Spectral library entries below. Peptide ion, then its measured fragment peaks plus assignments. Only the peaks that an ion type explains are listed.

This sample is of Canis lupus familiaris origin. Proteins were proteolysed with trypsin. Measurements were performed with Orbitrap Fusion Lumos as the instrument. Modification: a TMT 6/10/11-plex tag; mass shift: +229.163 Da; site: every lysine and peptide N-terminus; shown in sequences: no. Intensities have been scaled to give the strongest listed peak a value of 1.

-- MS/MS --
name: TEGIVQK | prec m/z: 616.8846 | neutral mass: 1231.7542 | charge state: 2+
# Mass	Int.	Annotation
230.170	1.000	whole tag
303.223	0.094	a1
331.218	0.241	b1
376.276	0.504	y1
432.266	0.135	a2
460.261	0.353	b2
504.334	0.506	y2
517.282	0.346	b3
602.372	0.259	a4
603.403	0.457	y3
630.367	0.559	b4
701.441	0.068	a5
716.490	0.087	y4
729.435	0.486	b5
773.510	0.476	y5
857.493	0.285	b6
902.552	0.299	y6
Estimated probability: 0.99

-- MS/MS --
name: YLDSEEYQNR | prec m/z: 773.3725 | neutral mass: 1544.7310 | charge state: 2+
# Mass	Int.	Annotation
136.075	0.231	imm Y
230.170	1.000	whole tag
272.135	0.161	y2-17
365.238	0.313	a1
393.233	0.410	b1
506.319	0.190	b2
580.283	0.333	y4
621.344	0.555	b3
708.377	0.204	b4
709.325	0.200	y5
764.856	0.144	prec-17^2
837.419	0.459	b5
925.401	0.768	y7
966.464	0.700	b6
1040.431	0.169	y8
1129.531	0.106	b7
1153.511	0.322	y9
1257.584	0.100	b8
Estimated probability: 0.99

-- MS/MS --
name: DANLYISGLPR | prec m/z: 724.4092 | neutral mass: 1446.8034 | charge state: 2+
# Mass	Int.	Annotation
136.075	0.297	imm Y
158.092	0.120	y1-17
175.118	0.229	y1
230.169	0.543	whole tag
255.144	0.789	y2-17
272.171	0.361	y2
345.197	0.565	b1
388.238	0.175	a2
416.234	0.177	b2
442.277	0.116	y4
502.282	0.122	a3
529.310	0.152	y5
530.277	0.630	b3
615.367	0.259	a4
643.361	0.840	b4
778.430	0.121	a5
805.456	0.286	y7
806.424	1.000	b5
918.536	0.153	y8
919.511	0.309	b6
1006.541	0.206	b7
1032.584	0.175	y9
1045.552	0.213	b8-18
1063.561	0.461	b8
1103.621	0.939	y10
1176.643	0.237	b9
Estimated probability: 0.99